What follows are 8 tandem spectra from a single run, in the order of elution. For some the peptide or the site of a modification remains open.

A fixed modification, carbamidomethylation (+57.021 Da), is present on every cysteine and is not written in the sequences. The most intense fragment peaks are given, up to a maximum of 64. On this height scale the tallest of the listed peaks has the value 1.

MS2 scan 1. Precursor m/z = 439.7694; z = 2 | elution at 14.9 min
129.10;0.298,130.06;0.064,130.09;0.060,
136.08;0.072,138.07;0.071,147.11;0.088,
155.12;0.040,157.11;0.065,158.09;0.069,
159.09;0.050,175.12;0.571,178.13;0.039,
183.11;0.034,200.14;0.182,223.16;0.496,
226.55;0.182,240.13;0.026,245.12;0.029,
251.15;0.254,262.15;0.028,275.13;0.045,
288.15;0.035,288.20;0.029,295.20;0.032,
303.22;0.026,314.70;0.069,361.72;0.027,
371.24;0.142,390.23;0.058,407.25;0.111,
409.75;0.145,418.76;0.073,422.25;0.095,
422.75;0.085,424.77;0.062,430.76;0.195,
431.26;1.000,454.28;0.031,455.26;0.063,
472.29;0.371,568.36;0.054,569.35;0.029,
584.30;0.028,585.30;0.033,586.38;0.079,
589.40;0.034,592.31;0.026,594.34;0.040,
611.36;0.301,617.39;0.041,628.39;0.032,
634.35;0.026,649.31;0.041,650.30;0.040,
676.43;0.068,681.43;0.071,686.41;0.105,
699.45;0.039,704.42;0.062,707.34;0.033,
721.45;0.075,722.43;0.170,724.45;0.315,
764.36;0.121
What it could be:
  HIRPLSR - 0.99
Marked peaks:
m/z 157.11: y(1)-H2O
m/z 158.09: y(1)-NH3
m/z 175.12: y(1)
m/z 223.16: a(2)
m/z 245.12: y(2)-NH3
m/z 251.15: b(2)
m/z 262.15: y(2)
m/z 314.70: y(5)++
m/z 371.24: y(6)++
m/z 390.23: b(3)-NH3
m/z 407.25: b(3)
m/z 430.76: precursor-H2O++
m/z 431.26: precursor-NH3++
m/z 454.28: y(4)-H2O
m/z 455.26: y(4)-NH3
m/z 472.29: y(4)
m/z 589.40: a(5)
m/z 611.36: y(5)-NH3
m/z 617.39: b(5)
m/z 628.39: y(5)
m/z 676.43: a(6)
m/z 686.41: b(6)-H2O
m/z 704.42: b(6)
m/z 724.45: y(6)-NH3

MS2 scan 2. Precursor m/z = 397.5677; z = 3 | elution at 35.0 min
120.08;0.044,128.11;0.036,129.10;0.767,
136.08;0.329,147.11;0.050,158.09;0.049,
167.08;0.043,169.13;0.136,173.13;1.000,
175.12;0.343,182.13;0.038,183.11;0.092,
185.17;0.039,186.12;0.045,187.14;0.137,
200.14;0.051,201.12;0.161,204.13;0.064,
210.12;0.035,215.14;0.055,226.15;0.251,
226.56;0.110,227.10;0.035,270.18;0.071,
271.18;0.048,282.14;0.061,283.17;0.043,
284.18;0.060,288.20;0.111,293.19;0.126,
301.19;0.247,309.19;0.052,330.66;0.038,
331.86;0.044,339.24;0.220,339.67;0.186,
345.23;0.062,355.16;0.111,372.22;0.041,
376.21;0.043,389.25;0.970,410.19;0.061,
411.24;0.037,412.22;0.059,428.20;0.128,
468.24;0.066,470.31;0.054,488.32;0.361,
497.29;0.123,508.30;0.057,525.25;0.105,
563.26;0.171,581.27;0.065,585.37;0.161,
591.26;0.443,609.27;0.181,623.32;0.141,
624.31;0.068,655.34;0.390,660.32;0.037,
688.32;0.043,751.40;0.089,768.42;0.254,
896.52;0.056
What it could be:
  QVVIKDGYLR - 0.90
Marked peaks:
m/z 136.08: Y immonium
m/z 158.09: y(1)-NH3
m/z 175.12: y(1)
m/z 200.14: a(2)
m/z 210.12: b(2)-H2O
m/z 271.18: y(2)-NH3
m/z 288.20: y(2)
m/z 309.19: b(3)-H2O
m/z 376.21: y(6)++
m/z 623.32: y(5)
m/z 751.40: y(6)
Likely co-fragmented peptide: SLPKLPEQPGK (3+, m/z 398.57): y(1) 147.11, b(2) 201.12, y(2) 204.13, y(3) 301.19, y(6) 655.34, y(7) 768.42, y(8) 896.52

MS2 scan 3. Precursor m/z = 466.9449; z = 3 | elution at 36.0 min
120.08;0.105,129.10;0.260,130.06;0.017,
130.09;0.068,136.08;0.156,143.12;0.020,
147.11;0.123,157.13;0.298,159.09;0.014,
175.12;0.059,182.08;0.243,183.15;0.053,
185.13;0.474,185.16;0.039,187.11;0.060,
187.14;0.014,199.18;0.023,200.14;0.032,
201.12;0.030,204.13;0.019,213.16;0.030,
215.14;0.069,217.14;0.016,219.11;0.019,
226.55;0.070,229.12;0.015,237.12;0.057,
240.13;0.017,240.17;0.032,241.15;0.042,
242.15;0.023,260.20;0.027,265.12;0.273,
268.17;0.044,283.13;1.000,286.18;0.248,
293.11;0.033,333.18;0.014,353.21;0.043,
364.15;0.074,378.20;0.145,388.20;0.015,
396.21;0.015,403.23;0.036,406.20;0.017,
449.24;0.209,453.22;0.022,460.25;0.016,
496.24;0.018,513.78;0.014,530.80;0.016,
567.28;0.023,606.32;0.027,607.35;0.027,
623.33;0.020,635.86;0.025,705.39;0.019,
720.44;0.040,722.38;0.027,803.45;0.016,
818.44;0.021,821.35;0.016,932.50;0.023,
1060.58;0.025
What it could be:
  KPIKESDIDILK - 0.90
Marked peaks:
m/z 129.10: y(1)-H2O
m/z 130.09: y(1)-NH3
m/z 147.11: y(1)
m/z 187.14: y(3)++
m/z 260.20: y(2)
m/z 513.78: b(9)++
m/z 530.80: y(9)++
m/z 635.86: y(11)++
m/z 803.45: y(7)
m/z 932.50: y(8)
m/z 1060.58: y(9)

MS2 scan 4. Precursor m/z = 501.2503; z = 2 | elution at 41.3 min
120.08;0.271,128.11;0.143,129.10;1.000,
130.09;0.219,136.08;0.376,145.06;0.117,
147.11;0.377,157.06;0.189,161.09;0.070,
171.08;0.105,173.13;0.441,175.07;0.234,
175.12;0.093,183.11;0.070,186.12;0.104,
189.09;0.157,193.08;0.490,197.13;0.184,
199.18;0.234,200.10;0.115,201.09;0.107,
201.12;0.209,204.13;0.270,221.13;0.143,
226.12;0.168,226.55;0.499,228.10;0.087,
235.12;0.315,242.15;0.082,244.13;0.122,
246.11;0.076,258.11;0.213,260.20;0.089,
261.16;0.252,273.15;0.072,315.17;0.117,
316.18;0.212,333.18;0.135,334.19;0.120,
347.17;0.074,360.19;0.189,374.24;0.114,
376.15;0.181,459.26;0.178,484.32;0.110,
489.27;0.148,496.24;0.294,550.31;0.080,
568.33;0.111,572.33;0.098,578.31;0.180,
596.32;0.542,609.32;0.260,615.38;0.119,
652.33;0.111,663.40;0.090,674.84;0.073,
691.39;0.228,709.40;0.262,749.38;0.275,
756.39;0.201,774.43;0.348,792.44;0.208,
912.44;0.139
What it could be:
  SGTFLYEGK - 0.99
Marked peaks:
m/z 120.08: F immonium
m/z 129.10: y(1)-H2O
m/z 130.09: y(1)-NH3
m/z 136.08: Y immonium
m/z 145.06: b(2)
m/z 147.11: y(1)
m/z 186.12: y(2)-H2O
m/z 204.13: y(2)
m/z 228.10: b(3)-H2O
m/z 246.11: b(3)
m/z 315.17: y(3)-H2O
m/z 333.18: y(3)
m/z 496.24: y(4)
m/z 609.32: y(5)
m/z 756.39: y(6)

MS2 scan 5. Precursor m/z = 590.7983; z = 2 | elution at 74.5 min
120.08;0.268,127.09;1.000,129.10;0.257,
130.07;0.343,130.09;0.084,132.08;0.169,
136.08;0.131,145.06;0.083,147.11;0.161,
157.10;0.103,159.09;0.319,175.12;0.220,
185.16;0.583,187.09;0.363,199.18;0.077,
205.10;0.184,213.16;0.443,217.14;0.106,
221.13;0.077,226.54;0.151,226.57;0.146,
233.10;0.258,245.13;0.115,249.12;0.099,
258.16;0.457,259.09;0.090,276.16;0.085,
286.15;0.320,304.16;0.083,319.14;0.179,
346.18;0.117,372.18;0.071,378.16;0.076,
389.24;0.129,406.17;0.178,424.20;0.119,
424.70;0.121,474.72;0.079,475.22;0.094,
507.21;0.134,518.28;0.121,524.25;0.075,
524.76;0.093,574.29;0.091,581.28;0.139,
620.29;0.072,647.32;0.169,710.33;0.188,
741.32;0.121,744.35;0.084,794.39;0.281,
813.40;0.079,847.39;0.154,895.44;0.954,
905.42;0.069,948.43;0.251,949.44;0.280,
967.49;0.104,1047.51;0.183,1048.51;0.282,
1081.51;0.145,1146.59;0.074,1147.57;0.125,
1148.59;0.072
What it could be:
  VWTFEELEK - 0.99
Marked peaks:
m/z 120.08: F immonium
m/z 129.10: y(1)-H2O
m/z 130.09: y(1)-NH3
m/z 147.11: y(1)
m/z 159.09: W immonium
m/z 258.16: a(2)
m/z 276.16: y(2)
m/z 286.15: b(2)
m/z 372.18: internal EEL
m/z 378.16: internal TFE
m/z 389.24: y(3)
m/z 507.21: internal TFEE
m/z 518.28: y(4)
m/z 647.32: y(5)
m/z 794.39: y(6)
m/z 895.44: y(7)
m/z 1081.51: y(8)
Likely co-fragmented peptide: SGMTMLVVTHEMGFAR (3+, m/z 589.62): b(2) 145.06, y(1) 175.12, y(5) 581.28, y(6) 710.33, y(7) 847.39, y(8) 948.43, y(9) 1047.51

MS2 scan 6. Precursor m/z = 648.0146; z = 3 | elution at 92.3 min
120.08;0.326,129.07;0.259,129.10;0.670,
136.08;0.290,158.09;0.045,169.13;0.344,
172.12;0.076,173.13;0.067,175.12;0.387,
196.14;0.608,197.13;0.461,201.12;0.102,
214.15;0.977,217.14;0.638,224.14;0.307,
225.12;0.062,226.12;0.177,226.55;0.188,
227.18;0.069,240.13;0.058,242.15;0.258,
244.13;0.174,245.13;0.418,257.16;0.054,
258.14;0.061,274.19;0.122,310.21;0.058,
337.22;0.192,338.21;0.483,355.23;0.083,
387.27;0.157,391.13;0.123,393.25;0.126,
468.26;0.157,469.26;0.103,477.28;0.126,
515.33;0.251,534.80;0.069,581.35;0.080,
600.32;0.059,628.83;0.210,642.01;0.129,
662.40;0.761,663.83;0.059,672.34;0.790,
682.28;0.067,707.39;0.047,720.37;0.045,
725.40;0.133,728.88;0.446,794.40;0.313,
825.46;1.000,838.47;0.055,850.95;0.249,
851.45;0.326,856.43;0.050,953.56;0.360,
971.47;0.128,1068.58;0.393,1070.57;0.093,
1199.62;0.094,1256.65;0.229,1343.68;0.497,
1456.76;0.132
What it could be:
  QILMISGMDKYFQIVR - 0.99
Marked peaks:
m/z 120.08: F immonium
m/z 136.08: Y immonium
m/z 158.09: y(1)-NH3
m/z 173.13: internal IS-CO
m/z 175.12: y(1)
m/z 201.12: internal IS
m/z 214.15: a(2)
m/z 217.14: internal LM-CO
m/z 224.14: b(2)-H2O
m/z 227.18: internal IL
m/z 240.13: internal ISG-H2O
m/z 242.15: b(2)
m/z 244.13: internal DK
m/z 245.13: internal LM
m/z 257.16: y(2)-NH3
m/z 258.14: internal ISG
m/z 274.19: y(2)
m/z 337.22: b(3)-H2O
m/z 338.21: b(3)-NH3
m/z 355.23: b(3)
m/z 387.27: y(3)
m/z 391.13: internal SGMD
m/z 468.26: b(4)-H2O
m/z 477.28: y(7)++
m/z 515.33: y(4)
m/z 534.80: y(8)++
m/z 581.35: b(5)-H2O
m/z 600.32: y(9)++
m/z 628.83: y(10)++
m/z 642.01: precursor-H2O+++
m/z 662.40: y(5)
m/z 663.83: y(11)-NH3++
m/z 672.34: y(11)++
m/z 720.37: y(12)-NH3++
m/z 725.40: b(7)-H2O
m/z 728.88: y(12)++
m/z 794.40: y(13)++
m/z 825.46: y(6)
m/z 850.95: y(14)++
m/z 851.45: y(14)++ 13C
m/z 856.43: b(8)-H2O
m/z 953.56: y(7)
m/z 971.47: b(9)-H2O
m/z 1068.58: y(8)
m/z 1199.62: y(9)
m/z 1256.65: y(10)
m/z 1343.68: y(11)
m/z 1456.76: y(12)

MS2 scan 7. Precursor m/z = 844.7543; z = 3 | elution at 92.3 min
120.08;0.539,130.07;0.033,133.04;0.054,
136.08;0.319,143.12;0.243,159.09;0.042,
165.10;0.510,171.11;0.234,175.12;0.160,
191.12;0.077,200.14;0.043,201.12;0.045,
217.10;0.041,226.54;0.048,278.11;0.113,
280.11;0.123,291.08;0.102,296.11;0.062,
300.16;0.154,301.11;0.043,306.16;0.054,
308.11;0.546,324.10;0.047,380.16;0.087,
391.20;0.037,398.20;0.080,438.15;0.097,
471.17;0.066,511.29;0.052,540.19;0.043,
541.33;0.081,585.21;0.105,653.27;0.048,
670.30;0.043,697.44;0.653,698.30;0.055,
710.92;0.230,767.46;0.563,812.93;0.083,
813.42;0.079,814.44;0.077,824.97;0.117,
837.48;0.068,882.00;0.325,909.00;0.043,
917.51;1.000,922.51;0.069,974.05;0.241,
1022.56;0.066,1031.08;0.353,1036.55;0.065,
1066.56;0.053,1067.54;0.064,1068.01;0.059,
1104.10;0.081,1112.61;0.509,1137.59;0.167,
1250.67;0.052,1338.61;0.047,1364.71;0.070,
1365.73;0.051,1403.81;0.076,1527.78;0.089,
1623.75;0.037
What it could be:
  GIEVPTAQIWVYSFM[+15.9949]DKGEAFK - 0.60
  something else - 0.40
Marked peaks:
m/z 120.08: F immonium
m/z 136.08: Y immonium
m/z 143.12: a(2)
m/z 159.09: W immonium
m/z 171.11: b(2)
m/z 300.16: b(3)
m/z 1338.61: y(11)
m/z 1623.75: y(13)

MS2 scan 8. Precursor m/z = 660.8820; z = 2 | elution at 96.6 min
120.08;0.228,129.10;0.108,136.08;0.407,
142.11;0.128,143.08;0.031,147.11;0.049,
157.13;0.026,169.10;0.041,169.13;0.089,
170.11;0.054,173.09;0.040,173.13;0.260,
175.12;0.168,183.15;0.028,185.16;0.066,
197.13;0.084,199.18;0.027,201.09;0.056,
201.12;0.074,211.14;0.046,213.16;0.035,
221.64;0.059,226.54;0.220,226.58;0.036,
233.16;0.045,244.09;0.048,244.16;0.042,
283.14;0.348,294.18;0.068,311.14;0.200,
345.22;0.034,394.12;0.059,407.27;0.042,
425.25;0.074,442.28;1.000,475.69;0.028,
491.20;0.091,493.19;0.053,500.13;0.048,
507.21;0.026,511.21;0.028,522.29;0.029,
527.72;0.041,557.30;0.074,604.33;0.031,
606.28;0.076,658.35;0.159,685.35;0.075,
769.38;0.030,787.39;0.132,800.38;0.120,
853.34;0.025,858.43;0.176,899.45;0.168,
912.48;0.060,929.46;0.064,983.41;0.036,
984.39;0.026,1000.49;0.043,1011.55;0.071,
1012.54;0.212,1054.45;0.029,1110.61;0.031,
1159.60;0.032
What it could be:
  IPVVGDFFVISK - 0.90
Marked peaks:
m/z 120.08: F immonium
m/z 129.10: y(1)-H2O
m/z 147.11: y(1)
m/z 183.15: a(2)
m/z 211.14: b(2)
m/z 604.33: y(11)++
m/z 912.48: y(8)
m/z 1011.55: y(9)
m/z 1110.61: y(10)
Likely co-fragmented peptide: YFIVDYDIFK (2+, m/z 661.84): y(2) 294.18, b(2) 311.14, y(4) 522.29, y(5) 685.35, y(6) 800.38, y(7) 899.45, y(8) 1012.54, y(9) 1159.60

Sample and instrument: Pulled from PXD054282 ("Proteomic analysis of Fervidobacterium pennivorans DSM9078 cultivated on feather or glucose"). The sample was obtained from Fervidobacterium pennivorans DSM 9078. The sample: strain: DSM 9078; genome: CP003260. Digested with trypsin. The mass spectrometer was Orbitrap Exploris 480.